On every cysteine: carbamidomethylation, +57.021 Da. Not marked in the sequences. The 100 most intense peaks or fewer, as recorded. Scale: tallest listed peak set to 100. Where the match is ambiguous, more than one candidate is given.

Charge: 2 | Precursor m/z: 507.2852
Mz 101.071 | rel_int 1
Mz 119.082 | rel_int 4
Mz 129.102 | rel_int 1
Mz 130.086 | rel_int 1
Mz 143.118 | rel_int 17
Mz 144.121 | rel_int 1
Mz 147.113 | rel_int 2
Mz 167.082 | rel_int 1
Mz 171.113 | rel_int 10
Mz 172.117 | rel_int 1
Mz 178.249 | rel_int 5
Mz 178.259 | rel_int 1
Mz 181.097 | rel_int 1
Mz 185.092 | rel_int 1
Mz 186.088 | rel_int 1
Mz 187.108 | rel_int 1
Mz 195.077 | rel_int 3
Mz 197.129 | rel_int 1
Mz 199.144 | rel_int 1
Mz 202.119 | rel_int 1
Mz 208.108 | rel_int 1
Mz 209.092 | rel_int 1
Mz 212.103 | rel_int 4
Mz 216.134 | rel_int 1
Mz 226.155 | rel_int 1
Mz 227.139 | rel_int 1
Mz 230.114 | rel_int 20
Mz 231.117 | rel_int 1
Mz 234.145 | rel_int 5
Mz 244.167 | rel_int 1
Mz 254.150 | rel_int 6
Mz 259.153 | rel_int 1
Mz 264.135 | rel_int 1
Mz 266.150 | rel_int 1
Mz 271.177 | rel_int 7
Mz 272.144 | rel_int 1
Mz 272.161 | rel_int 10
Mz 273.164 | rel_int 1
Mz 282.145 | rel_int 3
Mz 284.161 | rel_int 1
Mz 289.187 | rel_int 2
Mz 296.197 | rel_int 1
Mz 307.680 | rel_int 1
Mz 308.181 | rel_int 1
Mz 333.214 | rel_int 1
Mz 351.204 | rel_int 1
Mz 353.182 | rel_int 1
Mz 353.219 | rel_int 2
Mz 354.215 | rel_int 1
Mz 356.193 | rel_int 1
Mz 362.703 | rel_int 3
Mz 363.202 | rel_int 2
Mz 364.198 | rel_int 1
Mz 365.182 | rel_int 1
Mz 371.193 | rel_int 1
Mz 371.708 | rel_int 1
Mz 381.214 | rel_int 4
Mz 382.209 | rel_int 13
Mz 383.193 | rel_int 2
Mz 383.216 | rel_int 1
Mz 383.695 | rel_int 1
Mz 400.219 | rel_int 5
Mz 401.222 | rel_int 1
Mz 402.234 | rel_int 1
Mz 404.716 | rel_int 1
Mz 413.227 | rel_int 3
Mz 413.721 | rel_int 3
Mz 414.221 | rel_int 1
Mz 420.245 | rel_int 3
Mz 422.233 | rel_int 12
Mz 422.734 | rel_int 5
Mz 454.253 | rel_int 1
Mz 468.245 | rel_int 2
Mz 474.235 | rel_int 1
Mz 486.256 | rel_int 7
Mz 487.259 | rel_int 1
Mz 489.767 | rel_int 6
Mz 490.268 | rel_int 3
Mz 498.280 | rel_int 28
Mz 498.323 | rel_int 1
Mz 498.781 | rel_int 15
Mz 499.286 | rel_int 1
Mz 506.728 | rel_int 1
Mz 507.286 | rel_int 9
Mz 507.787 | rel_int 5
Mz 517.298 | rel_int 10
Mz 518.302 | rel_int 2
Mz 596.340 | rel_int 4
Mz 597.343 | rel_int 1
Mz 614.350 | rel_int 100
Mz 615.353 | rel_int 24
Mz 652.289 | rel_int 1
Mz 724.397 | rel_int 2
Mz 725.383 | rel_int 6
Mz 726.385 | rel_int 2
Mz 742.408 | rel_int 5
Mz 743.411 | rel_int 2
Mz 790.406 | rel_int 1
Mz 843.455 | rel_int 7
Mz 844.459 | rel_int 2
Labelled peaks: 101.07 Imm-Q | 129.10 y1-H2O | 130.09 y1-NH3 | 143.12 a2 | 144.12 a2 isotope | 147.11 y1 | 167.08 internal PS-H2O | 171.11 b2 | 172.12 b2 isotope | 185.09 internal PS | 187.11 internal SV | 202.12 internal TQ-CO | 212.10 internal TQ-H2O | 216.13 y2-H2O | 230.11 internal TQ | 231.12 internal TQ isotope | 234.15 y2 | 244.17 a3 | 254.15 b3-H2O | 259.15 y5++ | 264.14 internal PPS-H2O | 266.15 internal PSV-H2O | 272.16 b3 | 273.16 b3 isotope | 282.15 internal PPS | 284.16 internal PSV | 307.68 y6++ | 308.18 y6++ isotope | 333.21 y3 | 362.70 y7-H2O++ | 363.20 y7-H2O++ isotope | 371.19 internal PSVS | 371.71 y7++ | 381.21 internal PPSV | 382.21 b4-H2O | 383.19 b4-NH3 | 383.22 b4-H2O isotope | 400.22 b4 | 401.22 b4 isotope | 402.23 y4-H2O | 413.23 y8-H2O++ | 413.72 y8-NH3++ | 414.22 y8-NH3++ isotope | 420.25 y4 | 422.23 y8++ | 422.73 y8++ isotope | 468.25 internal PPSVS | 498.28 precursor-H2O++ | 498.78 precursor-H2O++ isotope | 499.29 precursor-H2O++ 2nd isotope | 507.29 precursor++ | 507.79 precursor++ isotope | 517.30 y5 | 518.30 y5 isotope | 596.34 y6-H2O | 597.34 y6-H2O isotope | 614.35 y6 | 615.35 y6 isotope | 724.40 y7-H2O | 725.38 y7-NH3 | 726.39 y7-NH3 isotope | 742.41 y7 | 743.41 y7 isotope | 843.46 y8 | 844.46 y8 isotope
Suggested sequence: GLTQPPSVSK
Assignment confidence: very high, 99%
Modifications: none
Molecular formula: C44H76N12O15
Theoretical neutral mass: 1012.5553 Da
Error: +0.5 ppm
From protein: Immunoglobulin lambda variable 10-54 (IGLV10-54, A0A075B6I4)
Organism: Homo sapiens
Order not fixed by the main ion series: G1-L2

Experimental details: In terms of species, the sample is from Homo sapiens. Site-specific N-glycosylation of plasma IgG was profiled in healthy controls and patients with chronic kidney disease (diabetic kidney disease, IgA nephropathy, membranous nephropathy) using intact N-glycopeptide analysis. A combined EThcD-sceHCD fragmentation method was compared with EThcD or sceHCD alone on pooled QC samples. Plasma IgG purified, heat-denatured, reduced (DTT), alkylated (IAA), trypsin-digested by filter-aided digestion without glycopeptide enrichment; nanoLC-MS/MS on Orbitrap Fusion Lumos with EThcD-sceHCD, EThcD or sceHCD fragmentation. The proteins had been digested by trypsin. The measurements used Orbitrap Fusion Lumos as the mass spectrometer and HCD for fragmentation.